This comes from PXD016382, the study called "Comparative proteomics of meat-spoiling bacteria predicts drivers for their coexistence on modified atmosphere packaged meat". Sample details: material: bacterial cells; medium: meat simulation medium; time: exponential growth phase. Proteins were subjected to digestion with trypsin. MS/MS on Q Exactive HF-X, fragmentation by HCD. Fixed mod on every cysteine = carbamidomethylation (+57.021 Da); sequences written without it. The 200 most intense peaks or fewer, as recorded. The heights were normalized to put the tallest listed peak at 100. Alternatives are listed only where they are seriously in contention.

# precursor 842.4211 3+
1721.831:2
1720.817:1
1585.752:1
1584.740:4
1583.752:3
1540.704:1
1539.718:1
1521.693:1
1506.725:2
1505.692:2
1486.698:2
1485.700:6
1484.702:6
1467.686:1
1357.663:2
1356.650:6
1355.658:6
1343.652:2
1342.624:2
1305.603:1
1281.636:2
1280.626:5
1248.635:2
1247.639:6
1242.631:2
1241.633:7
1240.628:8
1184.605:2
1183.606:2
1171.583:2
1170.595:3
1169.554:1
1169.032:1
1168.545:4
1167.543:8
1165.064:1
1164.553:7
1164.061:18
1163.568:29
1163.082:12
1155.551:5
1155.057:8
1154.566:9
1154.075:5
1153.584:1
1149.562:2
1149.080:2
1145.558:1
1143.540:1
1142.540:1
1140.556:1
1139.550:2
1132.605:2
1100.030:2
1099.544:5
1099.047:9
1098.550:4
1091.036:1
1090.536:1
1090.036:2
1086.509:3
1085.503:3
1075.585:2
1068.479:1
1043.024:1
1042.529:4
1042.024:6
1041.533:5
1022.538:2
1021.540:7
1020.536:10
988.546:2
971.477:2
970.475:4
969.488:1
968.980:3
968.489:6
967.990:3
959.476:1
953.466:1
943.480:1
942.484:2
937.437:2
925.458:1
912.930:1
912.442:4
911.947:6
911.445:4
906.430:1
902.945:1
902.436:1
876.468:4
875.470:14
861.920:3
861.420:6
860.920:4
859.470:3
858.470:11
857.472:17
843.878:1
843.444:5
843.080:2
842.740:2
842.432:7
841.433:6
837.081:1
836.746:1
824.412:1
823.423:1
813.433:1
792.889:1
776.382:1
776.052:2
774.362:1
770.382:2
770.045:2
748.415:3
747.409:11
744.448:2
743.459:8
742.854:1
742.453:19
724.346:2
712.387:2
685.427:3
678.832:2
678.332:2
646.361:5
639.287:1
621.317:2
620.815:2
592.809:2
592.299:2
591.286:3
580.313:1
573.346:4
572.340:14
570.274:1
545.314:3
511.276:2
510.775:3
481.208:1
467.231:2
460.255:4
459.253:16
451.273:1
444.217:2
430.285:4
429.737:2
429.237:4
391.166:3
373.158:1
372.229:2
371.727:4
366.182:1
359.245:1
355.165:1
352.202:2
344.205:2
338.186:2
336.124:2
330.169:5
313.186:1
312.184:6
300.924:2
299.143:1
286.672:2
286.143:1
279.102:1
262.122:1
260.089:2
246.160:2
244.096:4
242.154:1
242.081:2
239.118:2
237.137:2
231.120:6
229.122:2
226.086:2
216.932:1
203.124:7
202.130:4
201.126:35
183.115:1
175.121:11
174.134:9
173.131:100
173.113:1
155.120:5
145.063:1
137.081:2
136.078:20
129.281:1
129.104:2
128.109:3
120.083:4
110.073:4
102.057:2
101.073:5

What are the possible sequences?
TVENFLTHVEN[Deamidated]GYYDGLIFHR [0.99]

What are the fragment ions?
173.131 = a2, 201.126 = b2, 136.078 = immonium Y, 742.453 = y6, 857.472 = y7, 459.253 = y3, 572.340 = y4, 1163.082 = y19++, 175.121 = y1, 858.470 = y7 iso1, 1020.536 = y8, 1154.566 = y19-NH3++, 174.134 = a2 iso1, 1099.047 = y18++ iso1, 1240.628 = y10, 743.459 = y6 iso1, 1167.543 = b20-NH3++, 1241.633 = y10 iso1, 1021.540 = y8 iso1, 861.420 = y14++ iso1, 1485.700 = y12 iso1, 1355.658 = y11, 1484.702 = y12, 312.184 = y2, 968.489 = y16++ iso1, 911.947 = y15++ iso1, 1356.650 = y11 iso1, 1099.544 = y18++ iso2, 330.169 = b3, 1154.075 = y19-H2O++, 1098.550 = y18++, 911.445 = y15++, 202.130 = b2 iso1, 460.255 = y3 iso1, 860.920 = y14++, 573.346 = y4 iso1, 429.237 = y7++, 244.096 = int. EN, 371.727 = y6++, 912.442 = y15++ iso2, 110.073 = immonium H, 120.083 = immonium F, 967.990 = y16++, 1170.595 = b10, 1583.752 = y13, 591.286 = b5, 861.920 = y14++ iso2, 510.775 = y8++, 859.470 = y7 iso2, 391.166 = int. ENF, 685.427 = y5, 336.124 = int. N[Deamidated]GY, 239.118 = int. TH, 1486.698 = y12 iso2, 511.276 = y8++ iso1, 1357.663 = y11 iso2, 678.332 = y11++, 444.217 = b4, 1242.631 = y10 iso2, 226.086 = int. EN-H2O, 338.186 = int. THV, 372.229 = y6++ iso1, 237.137 = int. HV, 137.081 = immonium Y iso1, 942.484 = b8, 592.299 = y9++, 1183.606 = y9, 1022.538 = y8 iso2, 1505.692 = b13, 1184.605 = y9 iso1, 678.832 = y11++ iso1, 467.231 = int. THVE, 102.057 = immonium E, 621.317 = y10++ iso1, 1721.831 = y14 iso1, 286.672 = y4++, 429.737 = y7++ iso1, 352.202 = int. LTH, 620.815 = y10++, 229.122 = int. VE, 1090.036 = y18-NH3++, 1090.536 = y18-NH3++ iso1, 836.746 = parent-NH3+++, 183.115 = b2-H2O, 742.854 = y12++, 373.158 = int. ENF-H2O, 262.122 = int. NF, 279.102 = int. YD, 943.480 = b8 iso1, 481.208 = int. HVEN[Deamidated], 1467.686 = y12-NH3, 925.458 = b8-NH3, 366.182 = int. HVE, 451.273 = int. LTHV, 1720.817 = y14, 1091.036 = y18-NH3++ iso2, 902.436 = y15-H2O++, 837.081 = parent-NH3+++ iso1, 959.476 = y16-NH3++, 313.186 = y2 iso1, 1153.584 = b10-NH3, 286.143 = int. DGL, 902.945 = y15-H2O++ iso1

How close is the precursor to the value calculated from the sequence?
Compared with the calculated m/z (842.4080), the error amounts to +15.5 ppm.